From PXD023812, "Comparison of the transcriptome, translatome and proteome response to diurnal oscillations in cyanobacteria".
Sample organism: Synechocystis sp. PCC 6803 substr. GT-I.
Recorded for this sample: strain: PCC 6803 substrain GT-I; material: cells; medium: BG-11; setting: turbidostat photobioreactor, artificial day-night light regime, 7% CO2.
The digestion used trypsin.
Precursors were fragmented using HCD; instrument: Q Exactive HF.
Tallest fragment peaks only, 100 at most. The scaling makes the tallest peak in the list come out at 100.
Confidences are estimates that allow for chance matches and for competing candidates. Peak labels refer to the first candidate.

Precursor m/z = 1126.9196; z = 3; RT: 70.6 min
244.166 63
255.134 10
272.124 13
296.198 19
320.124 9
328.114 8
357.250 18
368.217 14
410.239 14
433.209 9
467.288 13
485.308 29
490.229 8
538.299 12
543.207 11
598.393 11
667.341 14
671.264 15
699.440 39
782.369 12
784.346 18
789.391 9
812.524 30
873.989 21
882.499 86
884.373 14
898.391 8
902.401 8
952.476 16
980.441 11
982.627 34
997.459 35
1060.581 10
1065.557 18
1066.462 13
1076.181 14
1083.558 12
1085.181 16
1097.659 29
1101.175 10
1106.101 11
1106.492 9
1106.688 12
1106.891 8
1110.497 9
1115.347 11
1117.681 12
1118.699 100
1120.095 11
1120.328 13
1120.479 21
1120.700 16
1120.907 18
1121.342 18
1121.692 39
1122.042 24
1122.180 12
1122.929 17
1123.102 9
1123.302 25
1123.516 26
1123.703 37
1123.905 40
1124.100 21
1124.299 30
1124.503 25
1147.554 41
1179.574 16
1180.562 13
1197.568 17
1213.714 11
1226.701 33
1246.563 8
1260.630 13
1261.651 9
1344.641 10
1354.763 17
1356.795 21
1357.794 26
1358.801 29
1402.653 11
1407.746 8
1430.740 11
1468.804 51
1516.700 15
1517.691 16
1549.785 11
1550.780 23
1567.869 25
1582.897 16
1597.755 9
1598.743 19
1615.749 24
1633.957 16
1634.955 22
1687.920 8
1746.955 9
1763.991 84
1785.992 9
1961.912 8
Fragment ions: 244.166 = y2 | 272.124 = int DGV | 296.198 = int VPV | 320.124 = int FDG | 328.114 = int PDD | 357.250 = y3 | 410.239 = int PVVN | 433.209 = int LFDG | 485.308 = y4 | 538.299 = int PVVNQ | 543.207 = int PDDSQ | 598.393 = y5 | 667.341 = int PVVNQE | 671.264 = int PDDSQQ | 699.440 = y6 | 812.524 = y7 | 873.989 = y16-NH3++ | 882.499 = y16++ | 884.373 = b8 | 980.441 = b9-NH3 | 982.627 = y9 | 997.459 = b9 | 1097.659 = y10 | 1120.907 = prec-H2O+++ | 1179.574 = b11-H2O | 1197.568 = b11 | 1226.701 = y11 | 1344.641 = b12 | 1354.763 = y12 | 1468.804 = y13 | 1516.700 = b14 | 1517.691 = b14 isotope | 1567.869 = y14 | 1597.755 = b15-H2O | 1598.743 = b15-NH3 | 1615.749 = b15 | 1746.955 = y16-NH3 | 1763.991 = y16
Top hit: VNPDDSQQLSLFDGVPVVNQEDGLITIQLPK (high)
PTMs: none
Chemical formula: C149H240N38O51
Error: +0.4 ppm
Explained intensity: 46%
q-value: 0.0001